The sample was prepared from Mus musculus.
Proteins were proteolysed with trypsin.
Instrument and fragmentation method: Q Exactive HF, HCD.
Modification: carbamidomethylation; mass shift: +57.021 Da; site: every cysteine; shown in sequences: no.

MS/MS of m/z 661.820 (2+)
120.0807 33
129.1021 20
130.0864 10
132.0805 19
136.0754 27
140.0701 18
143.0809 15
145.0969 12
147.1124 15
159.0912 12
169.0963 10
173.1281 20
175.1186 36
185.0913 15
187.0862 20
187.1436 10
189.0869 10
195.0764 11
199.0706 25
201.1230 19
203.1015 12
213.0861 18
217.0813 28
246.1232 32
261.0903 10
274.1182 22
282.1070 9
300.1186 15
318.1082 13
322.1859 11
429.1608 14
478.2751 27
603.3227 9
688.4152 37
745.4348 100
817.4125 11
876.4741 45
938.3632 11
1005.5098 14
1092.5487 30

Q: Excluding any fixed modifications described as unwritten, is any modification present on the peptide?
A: No modifications to list.

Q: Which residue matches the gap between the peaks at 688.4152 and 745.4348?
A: Measured gap 57.0196 versus residue mass 57.0215: a match to glycine (G).

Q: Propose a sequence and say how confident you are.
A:
1. ETSEMGPLGVFR 99%

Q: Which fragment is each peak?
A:
m/z 175.12: y(1)+
m/z 322.19: y(2)+
m/z 478.28: y(4)+
m/z 688.42: y(6)+
m/z 745.43: y(7)+
m/z 876.47: y(8)+
m/z 1005.51: y(9)+
m/z 1092.55: y(10)+
m/z 213.09: b(2)-H2O+
m/z 300.12: b(3)-H2O+
m/z 429.16: b(4)-H2O+
m/z 203.10: a(2)+
m/z 189.09: internal-TS
m/z 199.07: internal-SE-H2O
m/z 217.08: internal-SE
m/z 261.09: internal-EM
m/z 120.08: imm. F

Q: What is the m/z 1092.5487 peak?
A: m/z 1092.5487 represents y(10)+, namely the last 10 residues (SEMGPLGVFR), charge 1+.